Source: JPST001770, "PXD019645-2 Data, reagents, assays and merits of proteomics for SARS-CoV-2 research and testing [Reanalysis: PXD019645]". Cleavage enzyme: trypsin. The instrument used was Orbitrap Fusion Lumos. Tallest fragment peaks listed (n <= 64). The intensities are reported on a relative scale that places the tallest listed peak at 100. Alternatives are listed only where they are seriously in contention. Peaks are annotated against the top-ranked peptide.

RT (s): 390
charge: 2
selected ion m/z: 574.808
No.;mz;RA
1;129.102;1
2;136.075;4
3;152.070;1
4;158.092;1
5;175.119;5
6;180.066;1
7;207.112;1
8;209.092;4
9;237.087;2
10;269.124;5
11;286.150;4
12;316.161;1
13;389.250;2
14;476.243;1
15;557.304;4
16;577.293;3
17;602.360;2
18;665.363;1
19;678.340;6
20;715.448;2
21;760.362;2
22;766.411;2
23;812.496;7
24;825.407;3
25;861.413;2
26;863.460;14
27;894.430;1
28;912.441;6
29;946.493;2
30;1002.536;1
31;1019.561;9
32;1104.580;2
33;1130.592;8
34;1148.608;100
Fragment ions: 175.119 -> y1 +R | 389.250 -> y3 +TL | 665.363 -> y5 +FE | 766.411 -> y6 +T | 863.460 -> y7 +P | 1019.561 -> y8 +R | 286.150 -> b2 +ER | 316.161 -> b5^2+ +PTF | 760.362 -> b6 +E | 861.413 -> b7 +T | 158.092 -> y1-17 | 1002.536 -> y8-17 | 269.124 -> b2-17 | 1148.608 -> precursor
Plausible peptides:
1) ERPTFETLR - 0.99
Mods: none; Chemical formula: C50H81N15O16; Calculated mass: 1147.5986 Da; Bond coverage: 8 of 8; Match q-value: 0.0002; Residues the ladder does not order: none